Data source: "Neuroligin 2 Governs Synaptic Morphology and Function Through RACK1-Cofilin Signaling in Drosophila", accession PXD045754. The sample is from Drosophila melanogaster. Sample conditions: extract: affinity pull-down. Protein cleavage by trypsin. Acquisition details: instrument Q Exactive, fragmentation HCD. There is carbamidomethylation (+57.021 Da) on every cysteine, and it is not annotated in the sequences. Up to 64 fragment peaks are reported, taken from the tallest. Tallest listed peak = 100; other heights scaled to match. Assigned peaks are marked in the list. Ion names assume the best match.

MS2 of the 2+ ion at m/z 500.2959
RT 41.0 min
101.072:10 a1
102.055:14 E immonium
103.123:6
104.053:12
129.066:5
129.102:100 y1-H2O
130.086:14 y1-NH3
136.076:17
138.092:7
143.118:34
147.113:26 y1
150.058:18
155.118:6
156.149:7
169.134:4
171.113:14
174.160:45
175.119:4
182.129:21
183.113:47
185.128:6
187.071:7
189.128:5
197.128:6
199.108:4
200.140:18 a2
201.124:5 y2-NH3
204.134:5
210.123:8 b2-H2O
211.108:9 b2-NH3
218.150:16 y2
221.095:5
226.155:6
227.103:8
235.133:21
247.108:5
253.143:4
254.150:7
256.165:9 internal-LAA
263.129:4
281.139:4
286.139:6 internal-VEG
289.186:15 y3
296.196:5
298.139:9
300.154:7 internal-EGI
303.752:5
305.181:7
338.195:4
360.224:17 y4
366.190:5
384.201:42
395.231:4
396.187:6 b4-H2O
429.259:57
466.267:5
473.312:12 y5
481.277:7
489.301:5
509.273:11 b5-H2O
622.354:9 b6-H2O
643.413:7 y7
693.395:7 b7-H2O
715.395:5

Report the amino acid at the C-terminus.
Lysine [K].

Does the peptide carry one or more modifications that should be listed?
None.

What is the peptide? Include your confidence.
* QVEGILAAAK (99%)

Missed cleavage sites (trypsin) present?
Missed cleavages: none.

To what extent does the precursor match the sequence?
+1.2 ppm, based on a calculated m/z of 500.2953.

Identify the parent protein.
Trans-1,2-dihydrobenzene-1,2-diol dehydrogenase (Dmel\CG3609, Q9VQB4), residues 107 to 116.